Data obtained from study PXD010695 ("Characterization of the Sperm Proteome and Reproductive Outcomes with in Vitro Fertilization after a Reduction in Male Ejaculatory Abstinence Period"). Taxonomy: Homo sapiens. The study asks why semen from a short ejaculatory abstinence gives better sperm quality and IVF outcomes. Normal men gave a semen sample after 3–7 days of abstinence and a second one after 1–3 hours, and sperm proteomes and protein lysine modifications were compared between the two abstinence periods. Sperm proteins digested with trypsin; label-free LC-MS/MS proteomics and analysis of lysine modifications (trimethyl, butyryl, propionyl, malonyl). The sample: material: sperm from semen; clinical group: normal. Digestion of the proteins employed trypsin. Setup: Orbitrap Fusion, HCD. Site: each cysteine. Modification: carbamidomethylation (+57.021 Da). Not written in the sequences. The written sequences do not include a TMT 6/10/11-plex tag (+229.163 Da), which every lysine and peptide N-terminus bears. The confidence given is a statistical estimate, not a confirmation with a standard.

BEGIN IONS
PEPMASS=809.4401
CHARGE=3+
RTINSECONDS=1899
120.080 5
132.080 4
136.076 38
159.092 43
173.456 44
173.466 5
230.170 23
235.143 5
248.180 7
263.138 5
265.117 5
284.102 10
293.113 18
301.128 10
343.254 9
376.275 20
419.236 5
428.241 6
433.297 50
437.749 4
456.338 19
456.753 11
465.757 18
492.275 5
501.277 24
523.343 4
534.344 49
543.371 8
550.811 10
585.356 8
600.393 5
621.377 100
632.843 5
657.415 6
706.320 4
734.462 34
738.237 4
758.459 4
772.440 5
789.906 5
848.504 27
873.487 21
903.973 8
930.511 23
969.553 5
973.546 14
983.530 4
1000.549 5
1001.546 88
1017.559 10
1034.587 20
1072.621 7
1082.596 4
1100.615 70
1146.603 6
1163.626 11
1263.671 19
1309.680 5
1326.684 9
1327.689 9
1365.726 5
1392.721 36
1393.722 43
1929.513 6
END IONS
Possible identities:
1) LISGGTDGAVYEWNLSTGK (0.99)
Elemental formula: C103[13C]8H174N24[15N]2O34
Calculated monoisotopic mass: 2425.2895 Da
Share of listed intensity explained: 79%
Bond coverage: 18 of 18
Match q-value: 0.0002
Protein match: Cilia- and flagella-associated protein 57 (CFAP57, Q96MR6)
Taxon: Homo sapiens
Residues the ladder does not order: none
Peak assignments: immonium Y at 136.076 | immonium W at 159.092 | tag ion at 230.170 | internal VY-CO at 235.143 | internal VY at 263.138 | internal YE-CO at 265.117 | internal YE at 293.113 | internal WN at 301.128 | b1 at 343.254 | y1 at 376.275 | y2 at 433.297 | b2 at 456.338 | y3 at 534.344 | b3 at 543.371 | b4 at 600.393 | y4 at 621.377 | b5 at 657.415 | y5 at 734.462 | b6 at 758.459 | y6 at 848.504 | b7 at 873.487 | b8 at 930.511 | a9 at 973.546 | b9-H2O at 983.530 | b9 at 1001.546 | y7-NH3 at 1017.559 | y7 at 1034.587 | a10 at 1072.621 | b10-H2O at 1082.596 | b10 at 1100.615 | y8-NH3 at 1146.603 | y8 at 1163.626 | b11 at 1263.671 | y9 at 1326.684 | y9 isotope at 1327.689 | b12 at 1392.721 | b12 isotope at 1393.722